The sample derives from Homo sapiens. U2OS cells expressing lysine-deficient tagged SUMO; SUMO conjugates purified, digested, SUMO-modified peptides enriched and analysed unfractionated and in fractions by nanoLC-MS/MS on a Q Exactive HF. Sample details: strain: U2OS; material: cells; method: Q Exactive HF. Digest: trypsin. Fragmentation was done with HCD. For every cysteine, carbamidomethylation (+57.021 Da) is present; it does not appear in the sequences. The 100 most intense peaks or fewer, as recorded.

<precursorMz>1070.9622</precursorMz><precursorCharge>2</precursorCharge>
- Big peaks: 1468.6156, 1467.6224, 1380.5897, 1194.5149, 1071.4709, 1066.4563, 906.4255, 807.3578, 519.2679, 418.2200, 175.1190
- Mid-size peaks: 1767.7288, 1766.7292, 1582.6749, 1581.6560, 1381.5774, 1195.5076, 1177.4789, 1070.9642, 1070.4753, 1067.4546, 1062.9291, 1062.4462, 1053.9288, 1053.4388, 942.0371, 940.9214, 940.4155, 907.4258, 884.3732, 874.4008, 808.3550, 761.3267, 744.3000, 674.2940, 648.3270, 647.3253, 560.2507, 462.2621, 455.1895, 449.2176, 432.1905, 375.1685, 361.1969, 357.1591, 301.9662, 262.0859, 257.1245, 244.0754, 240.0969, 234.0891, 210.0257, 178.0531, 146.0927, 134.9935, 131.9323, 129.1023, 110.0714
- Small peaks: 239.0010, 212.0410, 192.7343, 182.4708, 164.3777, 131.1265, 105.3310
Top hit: CTLGQNSWQCVCQTGWR, high, 99%
Formula: C88H133N29O28S3; Calculated mass: 2139.9037 Da; Explained intensity: 74%; Protein: Teneurin-2 (TENM2, Q9NT68); Residues: 820-836
Annotation: 175.1190 is y1; 234.0891 is a2; 244.0754 is b2-H2O; 262.0859 is b2; 357.1591 is b3-H2O; 361.1969 is y2; 375.1685 is b3; 418.2200 is y3; 432.1905 is b4; 519.2679 is y4; 560.2507 is b5; 647.3253 is y5; 648.3270 is y5 M+1; 674.2940 is b6; 744.3000 is b7-NH3; 761.3267 is b7; 807.3578 is y6; 808.3550 is y6 M+1; 906.4255 is y7; 907.4258 is y7 M+1; 940.4155 is y15^2+; 940.9214 is y15^2+ M+1; 1062.4462 is precursor-NH3^2+; 1066.4563 is y8; 1067.4546 is y8 M+1; 1070.9642 is precursor^2+; 1177.4789 is y9-NH3; 1194.5149 is y9; 1380.5897 is y10; 1467.6224 is y11; 1468.6156 is y11 M+1; 1581.6560 is y12